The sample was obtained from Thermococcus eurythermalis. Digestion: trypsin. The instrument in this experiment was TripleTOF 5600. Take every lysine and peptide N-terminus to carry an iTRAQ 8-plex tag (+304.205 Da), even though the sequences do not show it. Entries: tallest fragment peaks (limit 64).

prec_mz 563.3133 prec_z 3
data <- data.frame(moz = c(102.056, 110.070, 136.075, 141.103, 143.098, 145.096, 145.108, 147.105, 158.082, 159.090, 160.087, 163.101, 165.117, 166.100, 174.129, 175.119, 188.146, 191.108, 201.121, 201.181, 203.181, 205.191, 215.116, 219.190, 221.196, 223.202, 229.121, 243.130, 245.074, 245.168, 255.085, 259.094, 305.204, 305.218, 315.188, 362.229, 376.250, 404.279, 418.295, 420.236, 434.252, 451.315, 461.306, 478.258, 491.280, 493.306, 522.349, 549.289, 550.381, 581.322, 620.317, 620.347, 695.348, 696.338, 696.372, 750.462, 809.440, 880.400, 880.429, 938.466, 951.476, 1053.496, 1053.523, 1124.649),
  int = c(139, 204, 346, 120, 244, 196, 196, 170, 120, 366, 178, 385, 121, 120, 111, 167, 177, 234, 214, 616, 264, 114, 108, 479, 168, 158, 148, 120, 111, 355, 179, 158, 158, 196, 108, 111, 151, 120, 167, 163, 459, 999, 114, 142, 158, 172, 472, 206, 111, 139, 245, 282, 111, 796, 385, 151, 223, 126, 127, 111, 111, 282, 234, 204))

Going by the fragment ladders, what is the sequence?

The precursor is at m/z 563.3133, its charge is 3+, and its neutral mass is 1686.918 Da.

y series (read from the C-terminus; start 19.018, water plus a proton):
y1 451.315: +432.297 = K(+304.21)
y2 522.349: +71.034 = A
y4 750.462: +228.113 = a gap consistent with D + L/I, or E + V, or M + P
Last y ion to MH+: 937.46 = a gap (residues unknown)

With a proton (1.007) as the starting point, the b ladder from the N-terminus reads:
b1 434.252: +433.245 = E with the terminal +304.21
b2 581.322: +147.070 = F
b3 696.338: +115.016 = D
b4 809.440: +113.102 = L/I
b5 938.466: +129.026 = E
b6 1053.496: +115.030 = D
The last b ion falls 616.42 short of MH+ minus water, which corresponds to a gap (residues unknown)

Joining the ladders at b 1053.496 and y 522.349: 113.09 = L/I

This spectrum was matched to EFDLEDIAK, which has a computed mass of 1686.929 Da. Note that the steps do not separate L from I.

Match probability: 99%
What each peak is: 102.056 -> Imm-E | 434.252 -> b1 | 451.315 -> y1 | 522.349 -> y2 | 581.322 -> b2 | 696.338 -> b3 | 750.462 -> y4 | 809.440 -> b4 | 938.466 -> b5 | 1053.496 -> b6